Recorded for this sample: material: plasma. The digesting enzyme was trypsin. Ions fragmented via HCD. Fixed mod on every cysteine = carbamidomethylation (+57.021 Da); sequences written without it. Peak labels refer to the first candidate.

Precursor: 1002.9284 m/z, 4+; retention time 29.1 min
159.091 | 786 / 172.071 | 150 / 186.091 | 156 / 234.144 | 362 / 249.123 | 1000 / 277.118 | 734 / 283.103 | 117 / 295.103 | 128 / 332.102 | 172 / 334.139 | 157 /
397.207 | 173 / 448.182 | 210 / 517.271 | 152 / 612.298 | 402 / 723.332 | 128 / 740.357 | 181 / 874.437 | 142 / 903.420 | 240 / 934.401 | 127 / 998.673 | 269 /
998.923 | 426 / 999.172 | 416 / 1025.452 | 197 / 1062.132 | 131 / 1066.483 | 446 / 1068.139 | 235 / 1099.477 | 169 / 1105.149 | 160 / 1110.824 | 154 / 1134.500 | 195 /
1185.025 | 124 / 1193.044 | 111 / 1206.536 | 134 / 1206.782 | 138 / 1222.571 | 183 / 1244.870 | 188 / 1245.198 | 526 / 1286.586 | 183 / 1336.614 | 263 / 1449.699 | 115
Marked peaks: 234.144 = y2 +SK | 397.207 = y3 +Y | 612.298 = y6 +GGT | 740.357 = y7 +Q | 903.420 = y8 +Y | 1066.483 = y9 +Y | 1222.571 = y11 +GV | 1336.614 = y12 +N | 1449.699 = y13 +L | 1193.044 = y21++ | 1110.824 = y29+++ | 1134.500 = y30+++ +A | 1244.870 = y33+++ +GNC | 277.118 = b2 +FE | 334.139 = b3 +G | 448.182 = b4 +N | 723.332 = y7-NH3 | 249.123 = a2 | 998.673 = prec-NH3++++ | 172.071 = internal-GN | 332.102 = internal-GNC | 159.091 = imm(W) | 998.923 = prec-NH3++++ M+1 | 999.172 = prec-NH3++++ M+2 | 1245.198 = y33+++ M+1
Top hit: FEGNCAEQDGSGWWMNKCHAGHLNGVYYQGGTYSK (probable)
PTMs: only the fixed ones
Monoisotopic mass: 4007.6839 Da